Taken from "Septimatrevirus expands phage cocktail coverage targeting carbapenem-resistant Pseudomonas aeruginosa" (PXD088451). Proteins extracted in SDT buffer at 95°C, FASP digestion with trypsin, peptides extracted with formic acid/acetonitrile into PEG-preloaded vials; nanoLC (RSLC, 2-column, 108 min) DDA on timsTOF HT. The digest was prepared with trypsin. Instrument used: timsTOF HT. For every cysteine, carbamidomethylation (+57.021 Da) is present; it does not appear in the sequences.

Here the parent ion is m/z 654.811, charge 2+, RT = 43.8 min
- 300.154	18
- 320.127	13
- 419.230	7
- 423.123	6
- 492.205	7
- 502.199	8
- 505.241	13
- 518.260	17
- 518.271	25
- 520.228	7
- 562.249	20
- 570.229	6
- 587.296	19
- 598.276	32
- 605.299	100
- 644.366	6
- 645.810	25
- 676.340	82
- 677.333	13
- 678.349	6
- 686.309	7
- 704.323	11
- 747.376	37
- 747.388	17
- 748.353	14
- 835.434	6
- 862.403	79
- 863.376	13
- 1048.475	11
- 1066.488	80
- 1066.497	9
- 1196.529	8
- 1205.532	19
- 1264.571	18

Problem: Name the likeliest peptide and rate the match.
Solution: LEGFDAASGGATGR - 0.99

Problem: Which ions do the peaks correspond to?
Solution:
  300.154 b3
  320.127 int(GFD)
  505.241 y11^2
  518.271 y6
  562.249 b5
  587.296 y7-H2O
  598.276 y13^2
  605.299 y7
  645.810 parent-H2O^2
  676.340 y8
  686.309 b7-H2O
  704.323 b7
  747.376 y9
  862.403 y10
  1048.475 y12-H2O
  1066.488 y12

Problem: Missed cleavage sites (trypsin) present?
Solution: It has none.

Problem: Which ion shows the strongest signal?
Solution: The peak at m/z 605.299 belongs to y7, i.e. the last 7 residues (SGGATGR), charge 1+.